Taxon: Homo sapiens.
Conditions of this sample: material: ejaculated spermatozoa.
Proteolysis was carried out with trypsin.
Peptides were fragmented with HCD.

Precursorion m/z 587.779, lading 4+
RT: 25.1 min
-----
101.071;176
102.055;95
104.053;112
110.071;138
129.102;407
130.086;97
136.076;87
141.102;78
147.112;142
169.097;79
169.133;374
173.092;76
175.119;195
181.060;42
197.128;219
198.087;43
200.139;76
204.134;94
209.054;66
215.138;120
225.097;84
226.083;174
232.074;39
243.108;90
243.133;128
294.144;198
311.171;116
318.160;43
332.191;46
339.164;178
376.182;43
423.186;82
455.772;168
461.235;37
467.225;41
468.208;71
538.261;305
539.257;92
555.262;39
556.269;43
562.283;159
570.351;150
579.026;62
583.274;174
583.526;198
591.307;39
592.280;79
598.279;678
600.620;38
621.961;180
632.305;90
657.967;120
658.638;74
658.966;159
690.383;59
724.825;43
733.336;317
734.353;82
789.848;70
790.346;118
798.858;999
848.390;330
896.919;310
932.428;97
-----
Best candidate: QNLEAPVMSDREC[Carbamidomethyl]QKTEQGK [99%]
Molecular formula: C94H158N30O36S2
Matched intensity: 75%
Bonds covered: 13 of 19
Order taken from the database: Q1-N2, L3-E4, S9-D10, R11-Q14
Explained peaks: 147.112 -> y1; 204.134 -> y2; 332.191 -> y3; 461.235 -> y4; 562.283 -> y5; 690.383 -> y6; 632.305 -> y10²⁺; 733.336 -> y12²⁺; 798.858 -> y13²⁺; 848.390 -> y14²⁺; 896.919 -> y15²⁺; 598.279 -> y15³⁺; 932.428 -> y16²⁺; 621.961 -> y16³⁺; 243.108 -> b2; 556.269 -> b5; 129.102 -> y1-H2O; 130.086 -> y1-NH3; 724.825 -> y12-NH3²⁺; 789.848 -> y13-H2O²⁺; 790.346 -> y13-NH3²⁺; 225.097 -> b2-H2O; 226.083 -> b2-NH3; 339.164 -> b3-NH3; 467.225 -> b4-H2O; 468.208 -> b4-NH3; 538.261 -> b5-H2O; 101.071 -> a1; 583.274 -> parent-H2O⁴⁺; 583.526 -> parent-NH3⁴⁺; 141.102 -> int(AP-CO); 169.097 -> int(AP); 169.133 -> int(PV-CO); 197.128 -> int(PV); 215.138 -> int(LE-CO); 243.133 -> int(LE); 102.055 -> Imm-E; 104.053 -> Imm-M